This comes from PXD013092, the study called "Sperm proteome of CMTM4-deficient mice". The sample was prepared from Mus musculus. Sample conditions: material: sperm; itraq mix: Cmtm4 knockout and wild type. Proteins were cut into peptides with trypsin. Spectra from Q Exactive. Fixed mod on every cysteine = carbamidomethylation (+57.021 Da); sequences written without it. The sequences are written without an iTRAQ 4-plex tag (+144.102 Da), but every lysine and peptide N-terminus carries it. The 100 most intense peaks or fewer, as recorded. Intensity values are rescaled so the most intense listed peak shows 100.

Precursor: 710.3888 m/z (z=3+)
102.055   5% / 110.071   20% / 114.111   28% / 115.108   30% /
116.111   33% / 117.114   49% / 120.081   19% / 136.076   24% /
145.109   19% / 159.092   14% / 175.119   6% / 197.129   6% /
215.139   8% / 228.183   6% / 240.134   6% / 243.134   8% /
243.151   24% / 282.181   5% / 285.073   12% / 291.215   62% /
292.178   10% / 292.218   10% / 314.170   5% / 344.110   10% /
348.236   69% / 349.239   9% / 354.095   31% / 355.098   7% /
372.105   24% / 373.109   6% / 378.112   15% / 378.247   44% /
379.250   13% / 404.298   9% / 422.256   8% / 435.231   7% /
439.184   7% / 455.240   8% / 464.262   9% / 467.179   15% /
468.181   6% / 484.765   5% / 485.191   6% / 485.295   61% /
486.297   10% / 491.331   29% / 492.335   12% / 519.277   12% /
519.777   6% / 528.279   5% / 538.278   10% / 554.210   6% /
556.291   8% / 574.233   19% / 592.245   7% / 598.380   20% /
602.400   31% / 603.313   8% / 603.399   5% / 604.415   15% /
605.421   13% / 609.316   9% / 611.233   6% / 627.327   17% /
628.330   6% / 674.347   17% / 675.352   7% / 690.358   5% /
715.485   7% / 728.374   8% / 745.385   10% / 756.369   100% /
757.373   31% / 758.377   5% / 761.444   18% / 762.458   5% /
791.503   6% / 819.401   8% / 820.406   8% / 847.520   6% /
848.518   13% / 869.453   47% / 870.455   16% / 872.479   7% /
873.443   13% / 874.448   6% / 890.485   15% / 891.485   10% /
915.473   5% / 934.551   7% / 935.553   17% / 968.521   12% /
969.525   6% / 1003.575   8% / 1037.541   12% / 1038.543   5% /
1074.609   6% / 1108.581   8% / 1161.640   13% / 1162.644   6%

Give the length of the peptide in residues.
Number of residues: 16.

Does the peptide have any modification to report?
Nope.

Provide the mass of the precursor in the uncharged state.
2128.145 Da; that is (m/z − 1.00728) times 3.

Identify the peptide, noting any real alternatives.
1. FYTAEIVSALEYLHGK	0.99

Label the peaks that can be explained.
291.22  y1
348.24  y2
485.30  y3
243.15  y3++
598.38  y4
761.44  y5
890.49  y6
1003.58  y7
1074.61  y8
1161.64  y9
292.18  b1
455.24  b2
556.29  b3
627.33  b4
756.37  b5
869.45  b6
968.52  b7
872.48  y6-H2O
538.28  b3-H2O
609.32  b4-H2O
1037.54  b8-H2O
1108.58  b9-H2O
728.37  a5
215.14  internal EI-CO
243.13  internal EI
314.17  internal AEI
102.06  imm(E)
110.07  imm(H)
120.08  imm(F)
136.08  imm(Y)
145.11  tag ion
114.11  tag reporter
115.11  tag reporter
116.11  tag reporter
117.11  tag reporter
292.22  y1 isotope
349.24  y2 isotope
486.30  y3 isotope
628.33  b4 isotope
757.37  b5 isotope
758.38  b5 2nd isotope
870.46  b6 isotope
891.49  y6 isotope
969.53  b7 isotope
1038.54  b8-H2O isotope
1162.64  y9 isotope